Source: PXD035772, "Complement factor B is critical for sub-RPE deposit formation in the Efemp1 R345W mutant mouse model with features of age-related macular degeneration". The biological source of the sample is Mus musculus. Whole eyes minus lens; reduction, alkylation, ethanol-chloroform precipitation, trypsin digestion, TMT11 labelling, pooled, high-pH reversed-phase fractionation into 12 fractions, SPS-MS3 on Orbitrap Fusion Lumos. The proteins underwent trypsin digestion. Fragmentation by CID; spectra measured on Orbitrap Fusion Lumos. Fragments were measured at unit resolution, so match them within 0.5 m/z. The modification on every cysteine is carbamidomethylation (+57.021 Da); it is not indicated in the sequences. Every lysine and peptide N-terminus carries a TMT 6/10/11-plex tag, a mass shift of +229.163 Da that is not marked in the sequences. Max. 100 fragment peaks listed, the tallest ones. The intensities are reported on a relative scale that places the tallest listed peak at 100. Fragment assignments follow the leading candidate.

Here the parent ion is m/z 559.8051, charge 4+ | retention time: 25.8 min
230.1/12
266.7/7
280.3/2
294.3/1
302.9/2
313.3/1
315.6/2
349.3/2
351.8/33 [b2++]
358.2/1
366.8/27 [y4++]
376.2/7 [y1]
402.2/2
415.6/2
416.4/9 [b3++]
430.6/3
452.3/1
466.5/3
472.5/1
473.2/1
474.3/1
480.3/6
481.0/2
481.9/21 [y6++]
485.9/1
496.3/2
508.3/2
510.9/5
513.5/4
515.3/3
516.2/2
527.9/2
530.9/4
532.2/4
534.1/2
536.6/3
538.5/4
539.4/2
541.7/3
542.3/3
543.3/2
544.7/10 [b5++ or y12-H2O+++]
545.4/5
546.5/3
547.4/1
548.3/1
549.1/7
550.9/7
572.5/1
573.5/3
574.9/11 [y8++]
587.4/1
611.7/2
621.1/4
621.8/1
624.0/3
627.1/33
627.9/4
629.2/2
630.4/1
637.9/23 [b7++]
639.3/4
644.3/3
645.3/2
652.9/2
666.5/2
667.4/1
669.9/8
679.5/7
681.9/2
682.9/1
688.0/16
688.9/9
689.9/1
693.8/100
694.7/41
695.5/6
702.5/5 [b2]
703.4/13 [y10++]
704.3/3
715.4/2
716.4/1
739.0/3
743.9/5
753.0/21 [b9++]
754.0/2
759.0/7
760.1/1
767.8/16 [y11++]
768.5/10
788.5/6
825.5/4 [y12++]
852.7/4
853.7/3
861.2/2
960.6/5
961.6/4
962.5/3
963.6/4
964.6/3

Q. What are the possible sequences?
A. KDEQEGETEAERK, very high, 99%

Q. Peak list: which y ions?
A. y1, y4, y6, y8, y10, y11 and y12.